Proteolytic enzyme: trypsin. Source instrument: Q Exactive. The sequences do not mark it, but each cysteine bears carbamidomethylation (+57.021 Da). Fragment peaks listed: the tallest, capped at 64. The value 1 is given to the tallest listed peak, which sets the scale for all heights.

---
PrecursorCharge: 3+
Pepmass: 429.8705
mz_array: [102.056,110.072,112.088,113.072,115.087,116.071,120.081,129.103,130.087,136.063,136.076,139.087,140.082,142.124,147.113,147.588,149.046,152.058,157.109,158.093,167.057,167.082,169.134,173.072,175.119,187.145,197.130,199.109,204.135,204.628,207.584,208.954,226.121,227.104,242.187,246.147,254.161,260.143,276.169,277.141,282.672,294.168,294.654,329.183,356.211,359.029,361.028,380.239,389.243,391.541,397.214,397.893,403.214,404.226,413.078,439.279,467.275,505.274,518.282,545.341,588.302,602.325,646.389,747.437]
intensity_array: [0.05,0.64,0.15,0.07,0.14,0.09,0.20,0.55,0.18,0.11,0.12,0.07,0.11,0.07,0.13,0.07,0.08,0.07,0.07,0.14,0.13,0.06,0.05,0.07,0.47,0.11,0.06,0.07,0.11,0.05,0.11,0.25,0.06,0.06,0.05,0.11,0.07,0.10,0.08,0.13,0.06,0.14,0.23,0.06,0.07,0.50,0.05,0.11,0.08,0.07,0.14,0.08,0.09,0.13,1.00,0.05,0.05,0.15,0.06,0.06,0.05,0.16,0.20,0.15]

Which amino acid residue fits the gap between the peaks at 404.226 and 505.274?
That is a gap of 101.048, so it matches threonine (T) (residue mass 101.048).

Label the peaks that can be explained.
175.119 y(1) +R, 276.169 y(2) +T, 404.226 y(3) +Q, 505.274 y(4) +T, 602.325 y(5) +P, 294.168 b(2) +HR, 147.588 b(2)++, 260.143 b(4)++ +PQ, 157.109 y(1)-H2O, 158.093 y(1)-NH3, 277.141 b(2)-NH3, 588.302 b(5)-H3PO4, 294.654 b(5)-H3PO4++, 397.214 precursor-H3PO4+++, 110.072 imm(H), 112.088 imm(R-NH3)

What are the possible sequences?
HRPQS[Phospho]PTQTR
Assignment confidence: secure
Alternative assignments: none found

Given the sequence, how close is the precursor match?
The computed m/z is 429.8700; the error is therefore +1.2 ppm.